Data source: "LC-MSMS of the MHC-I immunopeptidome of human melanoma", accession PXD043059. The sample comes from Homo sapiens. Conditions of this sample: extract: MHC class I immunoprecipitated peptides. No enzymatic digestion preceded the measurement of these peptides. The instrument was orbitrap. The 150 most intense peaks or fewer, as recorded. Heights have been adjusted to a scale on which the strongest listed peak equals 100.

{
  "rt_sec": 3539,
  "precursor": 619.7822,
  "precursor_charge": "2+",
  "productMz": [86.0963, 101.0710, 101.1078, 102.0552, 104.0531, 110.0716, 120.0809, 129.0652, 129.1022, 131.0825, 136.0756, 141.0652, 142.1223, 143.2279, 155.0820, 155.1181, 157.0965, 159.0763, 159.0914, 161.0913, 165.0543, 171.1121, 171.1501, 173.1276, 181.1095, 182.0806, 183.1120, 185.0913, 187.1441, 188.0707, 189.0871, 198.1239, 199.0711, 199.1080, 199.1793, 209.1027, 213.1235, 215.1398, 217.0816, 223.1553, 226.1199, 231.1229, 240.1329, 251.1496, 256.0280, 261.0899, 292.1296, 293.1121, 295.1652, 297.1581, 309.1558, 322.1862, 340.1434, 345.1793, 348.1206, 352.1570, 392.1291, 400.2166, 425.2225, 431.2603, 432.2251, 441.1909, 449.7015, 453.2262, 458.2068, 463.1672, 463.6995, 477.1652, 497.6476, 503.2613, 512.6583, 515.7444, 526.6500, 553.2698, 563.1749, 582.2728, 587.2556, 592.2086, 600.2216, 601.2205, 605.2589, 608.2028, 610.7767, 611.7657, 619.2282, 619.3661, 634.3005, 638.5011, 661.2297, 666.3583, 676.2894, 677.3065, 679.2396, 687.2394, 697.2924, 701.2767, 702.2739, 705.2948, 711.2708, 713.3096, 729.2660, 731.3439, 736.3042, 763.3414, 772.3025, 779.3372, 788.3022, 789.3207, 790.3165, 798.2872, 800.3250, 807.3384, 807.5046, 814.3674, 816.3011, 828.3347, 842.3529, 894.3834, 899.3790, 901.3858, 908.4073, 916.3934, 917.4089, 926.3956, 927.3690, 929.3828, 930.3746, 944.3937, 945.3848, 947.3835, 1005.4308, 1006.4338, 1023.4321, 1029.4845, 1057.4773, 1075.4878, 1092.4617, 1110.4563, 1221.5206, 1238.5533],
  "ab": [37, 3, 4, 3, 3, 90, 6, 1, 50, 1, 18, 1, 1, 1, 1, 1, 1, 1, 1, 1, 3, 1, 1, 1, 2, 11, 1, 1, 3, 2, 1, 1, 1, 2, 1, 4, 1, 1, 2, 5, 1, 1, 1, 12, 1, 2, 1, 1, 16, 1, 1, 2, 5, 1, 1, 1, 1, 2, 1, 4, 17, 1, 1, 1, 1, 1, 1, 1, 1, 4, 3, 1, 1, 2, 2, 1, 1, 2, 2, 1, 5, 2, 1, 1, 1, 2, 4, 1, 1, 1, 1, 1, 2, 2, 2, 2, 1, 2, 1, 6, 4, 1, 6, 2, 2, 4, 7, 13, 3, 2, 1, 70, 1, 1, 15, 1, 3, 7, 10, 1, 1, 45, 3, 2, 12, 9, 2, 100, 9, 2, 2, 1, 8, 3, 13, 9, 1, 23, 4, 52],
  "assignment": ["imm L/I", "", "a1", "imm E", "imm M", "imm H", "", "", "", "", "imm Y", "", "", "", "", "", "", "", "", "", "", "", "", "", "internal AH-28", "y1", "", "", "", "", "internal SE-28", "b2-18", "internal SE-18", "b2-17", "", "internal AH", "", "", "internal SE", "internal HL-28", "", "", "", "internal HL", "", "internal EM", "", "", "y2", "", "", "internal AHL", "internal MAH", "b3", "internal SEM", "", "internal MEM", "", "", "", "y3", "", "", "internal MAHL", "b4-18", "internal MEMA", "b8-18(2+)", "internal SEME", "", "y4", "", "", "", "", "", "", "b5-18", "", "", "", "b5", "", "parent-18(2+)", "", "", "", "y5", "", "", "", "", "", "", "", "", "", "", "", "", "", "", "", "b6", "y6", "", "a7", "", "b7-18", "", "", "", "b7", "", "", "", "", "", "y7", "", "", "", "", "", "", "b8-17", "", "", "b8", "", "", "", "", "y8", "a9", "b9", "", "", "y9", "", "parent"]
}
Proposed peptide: KSEMEMAHLY 0.99
Modified residues: none | Calculated mass: 1237.5471 Da | Precursor error: +2.2 ppm | Matched intensity: 67% | Cleavages seen: 9 of 9 | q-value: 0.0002 | Neutral mass: 1237.550 Da